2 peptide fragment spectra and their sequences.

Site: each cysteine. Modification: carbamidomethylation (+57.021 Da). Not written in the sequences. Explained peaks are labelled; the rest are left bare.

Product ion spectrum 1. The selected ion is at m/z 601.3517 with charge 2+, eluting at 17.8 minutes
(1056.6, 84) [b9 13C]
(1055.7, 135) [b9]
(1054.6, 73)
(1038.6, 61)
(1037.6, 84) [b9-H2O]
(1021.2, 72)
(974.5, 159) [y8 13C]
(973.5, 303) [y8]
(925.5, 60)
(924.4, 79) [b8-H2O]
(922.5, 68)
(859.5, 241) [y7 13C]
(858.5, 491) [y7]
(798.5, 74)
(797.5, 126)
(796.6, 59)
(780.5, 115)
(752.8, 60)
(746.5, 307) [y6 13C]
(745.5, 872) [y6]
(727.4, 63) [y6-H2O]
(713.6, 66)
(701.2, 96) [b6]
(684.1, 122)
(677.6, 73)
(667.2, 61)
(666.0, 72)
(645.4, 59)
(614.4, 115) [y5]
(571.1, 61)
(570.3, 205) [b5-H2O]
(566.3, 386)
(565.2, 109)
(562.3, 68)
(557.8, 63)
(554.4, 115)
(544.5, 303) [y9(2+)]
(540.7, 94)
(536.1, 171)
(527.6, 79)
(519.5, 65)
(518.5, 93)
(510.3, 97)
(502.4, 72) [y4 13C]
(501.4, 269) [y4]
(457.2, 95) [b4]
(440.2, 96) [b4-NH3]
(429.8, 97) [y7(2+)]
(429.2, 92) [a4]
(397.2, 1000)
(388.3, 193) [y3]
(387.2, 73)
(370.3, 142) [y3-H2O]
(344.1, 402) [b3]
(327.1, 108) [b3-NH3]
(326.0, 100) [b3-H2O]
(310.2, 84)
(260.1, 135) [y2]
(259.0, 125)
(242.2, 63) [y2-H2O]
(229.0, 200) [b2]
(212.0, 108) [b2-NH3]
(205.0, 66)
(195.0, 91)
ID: NNDIMLIKLK
Probability: 99%

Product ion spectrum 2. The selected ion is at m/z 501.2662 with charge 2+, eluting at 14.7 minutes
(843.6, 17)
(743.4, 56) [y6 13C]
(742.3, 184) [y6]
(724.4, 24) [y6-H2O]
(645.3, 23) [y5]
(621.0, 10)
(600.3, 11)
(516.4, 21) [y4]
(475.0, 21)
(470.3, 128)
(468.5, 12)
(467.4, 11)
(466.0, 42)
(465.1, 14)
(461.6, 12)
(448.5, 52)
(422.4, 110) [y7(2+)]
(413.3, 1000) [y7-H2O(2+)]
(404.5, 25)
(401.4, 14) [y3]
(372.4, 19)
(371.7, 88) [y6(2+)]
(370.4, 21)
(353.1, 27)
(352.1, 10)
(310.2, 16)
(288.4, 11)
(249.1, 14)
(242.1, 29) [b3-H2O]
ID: GTTPEDILR
Probability: 99%

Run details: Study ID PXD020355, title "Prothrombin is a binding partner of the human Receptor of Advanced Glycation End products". Sampled organism(s): Homo sapiens. The study searched for new binding partners of the receptor for advanced glycation end products (RAGE) in human plasma. It used pull-down assays with the RAGE ectodomain, separated the bound proteins by SDS-PAGE, and identified excised gel bands by LC-MS/MS. Each run is one gel spot or band from a pull-down experiment. Sample conditions: material: plasma; extract: pull-down eluate, SDS-PAGE gel band, trypsin and chymotrypsin in-gel digest; fraction: gel spot 27. Digest: trypsin. Peptides were fragmented with CID and the spectra were recorded on LTQ Orbitrap. Fragment masses are of low resolution, good to about 0.5 m/z.